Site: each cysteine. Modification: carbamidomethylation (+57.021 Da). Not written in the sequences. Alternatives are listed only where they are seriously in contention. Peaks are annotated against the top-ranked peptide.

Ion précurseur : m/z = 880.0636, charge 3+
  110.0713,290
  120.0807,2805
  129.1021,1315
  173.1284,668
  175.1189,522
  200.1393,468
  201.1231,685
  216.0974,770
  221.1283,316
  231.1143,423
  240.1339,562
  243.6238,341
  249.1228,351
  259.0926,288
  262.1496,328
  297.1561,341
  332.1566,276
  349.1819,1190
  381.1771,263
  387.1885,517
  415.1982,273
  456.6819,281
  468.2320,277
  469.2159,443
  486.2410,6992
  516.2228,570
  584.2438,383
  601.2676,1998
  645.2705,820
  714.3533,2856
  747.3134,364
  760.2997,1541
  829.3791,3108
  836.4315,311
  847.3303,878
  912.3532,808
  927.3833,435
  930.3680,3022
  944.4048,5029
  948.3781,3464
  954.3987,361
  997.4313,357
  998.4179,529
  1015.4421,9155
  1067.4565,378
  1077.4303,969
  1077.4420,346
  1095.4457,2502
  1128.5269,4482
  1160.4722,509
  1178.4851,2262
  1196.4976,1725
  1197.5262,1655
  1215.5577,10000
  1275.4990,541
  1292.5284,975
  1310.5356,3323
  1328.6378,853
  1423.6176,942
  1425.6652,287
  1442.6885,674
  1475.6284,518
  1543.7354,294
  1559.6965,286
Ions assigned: y1 (175.1189) | y2 (262.1496) | y3 (349.1819) | y4 (486.2410) | y4(2+) (243.6238) | y5 (601.2676) | y6 (714.3533) | y7 (829.3791) | y8 (944.4048) | y9 (1015.4421) | y10 (1128.5269) | y11 (1215.5577) | y12 (1328.6378) | y13 (1442.6885) | y14 (1543.7354) | b3 (387.1885) | b5 (645.2705) | b6 (760.2997) | b7 (847.3303) | b8 (948.3781) | b9 (1095.4457) | b10 (1196.4976) | b11 (1310.5356) | b12 (1423.6176) | y3-NH3 (332.1566) | y4-H2O (468.2320) | y4-NH3 (469.2159) | y5-NH3 (584.2438) | y8-NH3 (927.3833) | y9-H2O (997.4313) | y9-NH3 (998.4179) | y13-NH3 (1425.6652) | b2-H2O (240.1339) | b8-H2O (930.3680) | b9-H2O (1077.4420) | b10-H2O (1178.4851) | b11-H2O (1292.5284) | b13-NH3(2+) (747.3134) | b17-NH3(2+) (954.3987) | a9 (1067.4565) | int(IS-CO) (173.1284) | int(IS) (201.1231) | int(TN) (216.0974) | int(TF-CO) (221.1283) | int(TF-H2O) (231.1143) | int(TF) (249.1228) | int(EE) (259.0926) | imm H (110.0713) | imm F (120.0807)
Top hit: KEEEEDSTFTNISLADDIDHSSR - very high
Modified residues: none; Calculated mass: 2637.1678 Da; Mass error: +0.4 ppm; Matched intensity: 90%; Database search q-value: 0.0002; Precursor neutral mass: 2637.169 Da; Stretches of unproven order: K1-E3

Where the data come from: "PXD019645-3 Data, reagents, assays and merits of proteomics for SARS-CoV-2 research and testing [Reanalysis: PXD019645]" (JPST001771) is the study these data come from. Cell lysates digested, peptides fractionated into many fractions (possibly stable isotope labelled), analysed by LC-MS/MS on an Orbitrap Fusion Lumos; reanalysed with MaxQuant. Recorded for this sample: material: cells. Digest: trypsin. Instrument of acquisition: Orbitrap Fusion Lumos.